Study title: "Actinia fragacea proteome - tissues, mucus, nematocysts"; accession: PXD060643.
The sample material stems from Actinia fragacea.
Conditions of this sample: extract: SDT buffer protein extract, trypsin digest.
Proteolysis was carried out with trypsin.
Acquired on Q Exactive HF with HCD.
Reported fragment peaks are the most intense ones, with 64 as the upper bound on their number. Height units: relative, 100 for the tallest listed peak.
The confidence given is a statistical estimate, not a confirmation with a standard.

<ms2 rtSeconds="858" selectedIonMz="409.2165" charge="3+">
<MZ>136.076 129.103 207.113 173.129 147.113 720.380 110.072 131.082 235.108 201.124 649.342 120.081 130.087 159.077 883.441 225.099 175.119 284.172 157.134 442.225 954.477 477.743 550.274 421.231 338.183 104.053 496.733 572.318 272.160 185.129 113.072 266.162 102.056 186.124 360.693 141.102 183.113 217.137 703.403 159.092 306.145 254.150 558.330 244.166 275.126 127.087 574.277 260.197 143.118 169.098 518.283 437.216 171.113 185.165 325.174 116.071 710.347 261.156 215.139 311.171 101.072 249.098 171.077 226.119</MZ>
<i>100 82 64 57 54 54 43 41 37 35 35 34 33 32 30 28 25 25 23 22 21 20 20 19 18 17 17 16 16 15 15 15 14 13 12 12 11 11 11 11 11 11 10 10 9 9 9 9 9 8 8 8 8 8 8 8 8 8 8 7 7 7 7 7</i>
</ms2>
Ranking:
1) ASLAYAVEHHK | 99%
Mods: none; Mass error: +2.1 ppm; Bond coverage: 9 of 10; Order not shown by the fragments: A1-S2
Marked peaks: Imm-E (102.056), Imm-H (110.072), y1-H2O (129.103), y1-NH3 (130.087), a2 (131.082), Imm-Y (136.076), internal-AV-CO (143.118), y1 (147.113), internal-LA-CO (157.134), b2 (159.077), internal-AV (171.113), internal-SL-CO (173.129), internal-SL-H2O (183.113), internal-LA (185.129), internal-SL (201.124), internal-AY-CO (207.113), internal-AY (235.108), a3 (244.166), b3-H2O (254.150), y2-H2O (266.162), b3 (272.160), internal-HH (275.126), y2 (284.172), internal-AYA (306.145), y5^2+ (325.174), y6^2+ (360.693), y3 (421.231), internal-AVEH (437.216), y7^2+ (442.225), y8^2+ (477.743), y4 (550.274), y5 (649.342), y6 (720.380), y7 (883.441), y8 (954.477)